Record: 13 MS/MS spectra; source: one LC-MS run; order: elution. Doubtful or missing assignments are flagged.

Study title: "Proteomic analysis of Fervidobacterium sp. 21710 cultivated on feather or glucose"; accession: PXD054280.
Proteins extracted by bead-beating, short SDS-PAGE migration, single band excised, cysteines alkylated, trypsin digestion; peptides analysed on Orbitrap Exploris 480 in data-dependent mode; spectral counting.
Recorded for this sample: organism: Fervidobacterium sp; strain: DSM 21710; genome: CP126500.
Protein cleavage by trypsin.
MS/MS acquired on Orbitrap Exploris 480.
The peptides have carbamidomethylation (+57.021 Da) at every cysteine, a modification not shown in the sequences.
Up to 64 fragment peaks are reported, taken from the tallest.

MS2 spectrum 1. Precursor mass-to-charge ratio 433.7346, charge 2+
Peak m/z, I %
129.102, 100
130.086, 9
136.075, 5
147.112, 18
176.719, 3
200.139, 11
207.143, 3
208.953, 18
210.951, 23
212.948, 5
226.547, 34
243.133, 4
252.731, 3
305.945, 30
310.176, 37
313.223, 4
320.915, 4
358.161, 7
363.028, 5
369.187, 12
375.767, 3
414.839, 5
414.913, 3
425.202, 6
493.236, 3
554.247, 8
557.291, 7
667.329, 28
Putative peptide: AKLEDYK, probability 98%
From protein: ABC transporter substrate-binding protein (ENT72_00375, A0A172T2G0)
Order not shown by the fragments: A1-K2
Peak assignments:
y1 +K 147.112
y2 +Y 310.176
y3 +D 425.202
y4 +E 554.247
y5 +L 667.329
b2 +AK 200.139
b3 +L 313.223
b5 +ED 557.291
y1-H2O 129.102
y1-NH3 130.086
int. LED 358.161
immonium Y 136.075

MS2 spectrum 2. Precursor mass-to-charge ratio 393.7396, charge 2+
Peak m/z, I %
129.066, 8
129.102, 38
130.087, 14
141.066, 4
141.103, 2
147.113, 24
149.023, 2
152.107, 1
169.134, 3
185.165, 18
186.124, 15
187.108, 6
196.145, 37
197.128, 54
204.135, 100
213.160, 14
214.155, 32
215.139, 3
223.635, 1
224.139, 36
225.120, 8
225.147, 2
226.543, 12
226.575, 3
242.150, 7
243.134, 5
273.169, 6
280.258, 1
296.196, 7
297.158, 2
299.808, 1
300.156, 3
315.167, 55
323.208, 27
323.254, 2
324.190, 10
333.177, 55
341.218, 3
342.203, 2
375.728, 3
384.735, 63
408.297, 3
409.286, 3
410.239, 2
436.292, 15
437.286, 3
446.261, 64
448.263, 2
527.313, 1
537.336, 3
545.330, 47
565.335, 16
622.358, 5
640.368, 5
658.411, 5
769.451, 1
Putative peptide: QLVIEGK, probability 99%
Order not shown by the fragments: none
Peak assignments:
y1 +K 147.113
y2 +G 204.135
y3 +E 333.177
y4 +I 446.261
y4^2+ 223.635
y5 +V 545.330
y5^2+ 273.169
y6 +L 658.411
b2 +QL 242.150
b3 +V 341.218
b6 +IEG 640.368
y1-H2O 129.102
y1-NH3 130.087
y2-H2O 186.124
y2-NH3 187.108
y3-H2O 315.167
b2-H2O 224.139
b2-NH3 225.120
b3-H2O 323.208
b3-NH3 324.190
b4-H2O 436.292
b5-H2O 565.335
b6-H2O 622.358
a2 214.155
p-H2O^2+ 384.735
int. LV-CO 185.165
int. LV 213.160
int. IE-CO 215.139
int. IE 243.134
int. IEG 300.156
int. VIE 342.203

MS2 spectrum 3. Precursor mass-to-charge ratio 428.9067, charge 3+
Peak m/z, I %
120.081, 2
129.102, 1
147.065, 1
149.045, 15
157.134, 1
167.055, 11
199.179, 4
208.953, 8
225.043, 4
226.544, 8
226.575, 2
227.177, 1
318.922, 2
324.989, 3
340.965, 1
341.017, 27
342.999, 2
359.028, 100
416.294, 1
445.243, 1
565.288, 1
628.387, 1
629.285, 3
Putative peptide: NPAIFNPDKLR, probability 90%
Order not shown by the fragments: N1-I4, F5-N6, P7-D8, K9-R11
Peak assignments:
y3 +KLR 416.294
y5 +PD 628.387
y7^2+ +FN 445.243
immonium F 120.081

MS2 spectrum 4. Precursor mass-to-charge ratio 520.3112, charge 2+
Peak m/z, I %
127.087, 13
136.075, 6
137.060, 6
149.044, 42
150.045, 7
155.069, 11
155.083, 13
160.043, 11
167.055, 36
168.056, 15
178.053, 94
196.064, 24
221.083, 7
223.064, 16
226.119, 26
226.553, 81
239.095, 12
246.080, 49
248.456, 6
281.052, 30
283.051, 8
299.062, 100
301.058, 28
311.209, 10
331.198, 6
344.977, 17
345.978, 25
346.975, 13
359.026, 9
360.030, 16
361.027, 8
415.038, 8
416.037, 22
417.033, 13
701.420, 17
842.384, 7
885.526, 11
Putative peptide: GPAIIAEQLK, probability 55%; alternatively GPAILAEQLK, probability 35%
The sequence fits with Ile and with Leu.
Peak assignments (top candidate):
y6 701.420
y8 +AI 885.526
b2 +GP 155.083
b3 +A 226.119
a2 127.087

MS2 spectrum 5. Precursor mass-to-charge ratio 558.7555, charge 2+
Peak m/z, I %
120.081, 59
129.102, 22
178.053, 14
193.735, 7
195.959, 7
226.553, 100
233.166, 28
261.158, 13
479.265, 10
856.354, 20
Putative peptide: FLM[Oxidation]DDFANK, probability 90%
From protein: Purine-binding chemotaxis protein CheW (ENT78_01425, A0A7V4NDK7)
Order not shown by the fragments: F1-L2, M3-D5, F6-A7, N8-K9
Peak assignments:
y4 479.265
b2 +FL 261.158
b7 856.354
y1-H2O 129.102
a2 233.166
immonium F 120.081

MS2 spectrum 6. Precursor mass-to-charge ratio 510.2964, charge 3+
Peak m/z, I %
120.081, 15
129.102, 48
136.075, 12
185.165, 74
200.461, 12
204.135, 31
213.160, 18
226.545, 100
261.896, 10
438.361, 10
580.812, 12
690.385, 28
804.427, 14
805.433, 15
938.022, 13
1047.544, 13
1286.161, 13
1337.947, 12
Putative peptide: LVGVIDKNPEFIGK, probability 90%
Order not shown by the fragments: L1-V2, G3-V4, D6-K7, P9-I12, G13-K14
Peak assignments:
y2 +GK 204.135
y6 690.385
y7 +N 804.427
y9 +DK 1047.544
y10^2+ +I 580.812
b2 +LV 213.160
y1-H2O 129.102
a2 185.165
immonium F 120.081
y7 isotope 805.433

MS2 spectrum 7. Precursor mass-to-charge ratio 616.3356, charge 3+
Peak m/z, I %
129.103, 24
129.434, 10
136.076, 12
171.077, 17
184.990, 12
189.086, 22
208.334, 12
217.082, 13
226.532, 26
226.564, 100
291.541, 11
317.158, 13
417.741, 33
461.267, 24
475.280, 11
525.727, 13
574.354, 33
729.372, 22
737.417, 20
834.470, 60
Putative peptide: TDDGKVLVGQPYLTNVK, probability 90%
From protein: Large ribosomal subunit protein bL21 (rplU, A0A172T1J8)
Order not shown by the fragments: T1-D2, D3-L7, V8-Q10, T14-K17
Peak assignments:
y4 461.267
y5 +L 574.354
y6 +Y 737.417
y7 +P 834.470
y7^2+ 417.741
b2 +TD 217.082
b7 729.372
y1-H2O 129.103
a2 189.086
immonium Y 136.076

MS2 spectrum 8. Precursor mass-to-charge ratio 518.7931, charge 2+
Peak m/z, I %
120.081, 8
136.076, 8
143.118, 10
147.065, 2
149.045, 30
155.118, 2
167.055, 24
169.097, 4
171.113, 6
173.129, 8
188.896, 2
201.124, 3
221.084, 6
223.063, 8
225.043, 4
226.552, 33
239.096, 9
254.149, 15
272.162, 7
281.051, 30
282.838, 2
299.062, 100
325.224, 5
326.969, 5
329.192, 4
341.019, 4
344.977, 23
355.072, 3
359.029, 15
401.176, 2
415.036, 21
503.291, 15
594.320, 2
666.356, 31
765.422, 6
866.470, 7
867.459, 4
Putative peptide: GLTVYGITGR, probability 90%
Order not shown by the fragments: G1-L2, G6-R10
Peak assignments:
y5 503.291
y6 +Y 666.356
y7 +V 765.422
y8 +T 866.470
b2 +GL 171.113
b3 +T 272.162
b3-H2O 254.149
a2 143.118
immonium Y 136.076

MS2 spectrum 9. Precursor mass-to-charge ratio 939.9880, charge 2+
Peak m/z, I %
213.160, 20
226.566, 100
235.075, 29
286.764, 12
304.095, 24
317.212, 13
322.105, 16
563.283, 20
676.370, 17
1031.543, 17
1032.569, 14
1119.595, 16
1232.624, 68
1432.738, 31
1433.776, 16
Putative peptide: IVSM[Oxidation]SLGGSGAQVLMDAVK, probability 90%
Order not shown by the fragments: I1-V2, S3-M4, S5-L6, G7-S9, G10-V13, M15-D16, A17-K19
Peak assignments:
y3 +AVK 317.212
y5 +MD 563.283
y6 +L 676.370
y10 1031.543
y13 +GGS 1232.624
y15 +SL 1432.738
b2 +IV 213.160
int. SM[Oxidation] 235.075
int. SM[Oxidation]S-H2O 304.095
int. SM[Oxidation]S 322.105

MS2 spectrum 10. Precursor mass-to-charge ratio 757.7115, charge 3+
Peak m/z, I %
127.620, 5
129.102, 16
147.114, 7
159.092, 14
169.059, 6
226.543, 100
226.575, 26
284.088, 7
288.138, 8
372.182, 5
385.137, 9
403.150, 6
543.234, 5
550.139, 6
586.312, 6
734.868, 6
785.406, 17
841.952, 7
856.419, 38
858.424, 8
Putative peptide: EGDTWITELELKPGTYQYK, probability 90%
Order not shown by the fragments: E1-T4, I6-K12, P13-G14, T15-Y18
Peak assignments:
y1 +K 147.114
y7 856.419
y14^2+ 841.952
b4 403.150
b14^2+ 785.406
y1-H2O 129.102
b2-H2O 169.059
b3-H2O 284.088
b4-H2O 385.137
immonium W 159.092

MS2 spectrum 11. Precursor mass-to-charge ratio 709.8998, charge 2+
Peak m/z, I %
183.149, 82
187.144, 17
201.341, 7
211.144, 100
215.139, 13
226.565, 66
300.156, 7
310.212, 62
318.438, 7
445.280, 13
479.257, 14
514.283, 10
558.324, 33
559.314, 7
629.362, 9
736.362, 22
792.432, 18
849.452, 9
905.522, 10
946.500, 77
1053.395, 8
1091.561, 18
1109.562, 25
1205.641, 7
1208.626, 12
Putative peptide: LTLADIYAPISNK, probability 99%
Order not shown by the fragments: L1-T2, A4-D5, P9-K13
Peak assignments:
y5 558.324
y6 +A 629.362
y7 +Y 792.432
y8 +I 905.522
y10 +AD 1091.561
b2 +LT 215.139
b5 +LAD 514.283
b3-H2O 310.212
a2 187.144
int. LAD 300.156

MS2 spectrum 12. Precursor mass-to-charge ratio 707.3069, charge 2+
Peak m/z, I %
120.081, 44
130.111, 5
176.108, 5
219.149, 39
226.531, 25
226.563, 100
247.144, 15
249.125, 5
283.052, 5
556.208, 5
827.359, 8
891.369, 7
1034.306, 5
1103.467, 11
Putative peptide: FVFETYADM[Oxidation]M[Oxidation]K, probability 90%
Order not shown by the fragments: F1-V2, F3-E4, T5-A7, D8-K11
Peak assignments:
y4 556.208
y7 +TYA 891.369
b2 +FV 247.144
y7-CH4SO 827.359
y9-CH4SO 1103.467
a2 219.149
immonium F 120.081

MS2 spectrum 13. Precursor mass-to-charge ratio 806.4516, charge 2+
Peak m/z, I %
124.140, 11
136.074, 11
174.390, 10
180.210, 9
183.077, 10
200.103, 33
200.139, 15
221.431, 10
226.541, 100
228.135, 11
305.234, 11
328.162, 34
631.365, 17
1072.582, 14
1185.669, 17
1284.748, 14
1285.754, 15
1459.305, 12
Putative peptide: AQQVLEQAIELLEK, probability 90%
Order not shown by the fragments: A1-Q2, E6-I9, E10-K14
Peak assignments:
y5 631.365
y9 1072.582
y10 +L 1185.669
y11 +V 1284.748
b2 +AQ 200.103
b3 +Q 328.162
b2-NH3 183.077
y11 isotope 1285.754